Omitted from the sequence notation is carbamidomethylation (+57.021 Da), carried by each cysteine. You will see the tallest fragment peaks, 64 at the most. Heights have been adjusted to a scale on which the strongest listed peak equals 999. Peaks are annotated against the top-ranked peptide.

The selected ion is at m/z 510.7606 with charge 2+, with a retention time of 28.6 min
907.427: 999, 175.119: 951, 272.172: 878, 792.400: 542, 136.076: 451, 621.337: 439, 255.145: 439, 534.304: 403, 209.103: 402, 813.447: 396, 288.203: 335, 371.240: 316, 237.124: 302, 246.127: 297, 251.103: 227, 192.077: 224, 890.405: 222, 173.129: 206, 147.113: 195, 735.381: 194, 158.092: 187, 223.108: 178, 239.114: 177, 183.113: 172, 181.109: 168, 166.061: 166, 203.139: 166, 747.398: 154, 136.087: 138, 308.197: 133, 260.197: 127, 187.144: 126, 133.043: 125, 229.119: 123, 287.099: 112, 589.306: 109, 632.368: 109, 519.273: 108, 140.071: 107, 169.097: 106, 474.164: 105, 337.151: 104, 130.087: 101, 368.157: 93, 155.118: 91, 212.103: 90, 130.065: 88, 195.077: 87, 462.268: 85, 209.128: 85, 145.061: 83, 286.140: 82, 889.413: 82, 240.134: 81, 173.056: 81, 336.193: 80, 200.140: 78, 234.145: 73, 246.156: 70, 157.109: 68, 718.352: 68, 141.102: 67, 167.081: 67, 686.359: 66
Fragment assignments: [(175.119, "y(1) +R"), (272.172, "y(2) +P"), (371.240, "y(3) +V"), (534.304, "y(4) +Y"), (621.337, "y(5) +S"), (735.381, "y(6) +N"), (792.400, "y(7) +G"), (907.427, "y(8) +N[Deamidated]"), (229.119, "b(2) +LN[Deamidated]"), (286.140, "b(3) +G"), (157.109, "y(1)-H2O"), (158.092, "y(1)-NH3"), (255.145, "y(2)-NH3"), (718.352, "y(6)-NH3"), (889.413, "y(8)-H2O"), (890.405, "y(8)-NH3"), (145.061, "int(N[Deamidated]G-CO)"), (173.056, "int(N[Deamidated]G)"), (223.108, "int(SY-CO)"), (251.103, "int(SY)"), (287.099, "int(N[Deamidated]GN)"), (136.076, "Y immonium")]
Best candidate: LN[Deamidated]GNSYVPR
Conf.: near certain, 99%
Monoisotopic mass: 1019.5036 Da | Error: +3.0 ppm | Bonds covered: 8 of 8 | Neutral mass: 1019.507 Da | Order taken from the database: none

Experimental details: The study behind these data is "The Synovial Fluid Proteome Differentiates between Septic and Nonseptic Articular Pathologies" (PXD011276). Origin (species): Equus caballus. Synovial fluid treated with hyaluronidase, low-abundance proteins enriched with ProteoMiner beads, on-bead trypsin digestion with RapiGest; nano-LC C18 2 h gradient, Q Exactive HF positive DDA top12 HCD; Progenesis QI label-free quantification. Sample details: material: synovial fluid; health: osteoarthritis; extract: ProteoMiner low-abundance protein enrichment, on-bead tryptic digest. Digest: trypsin.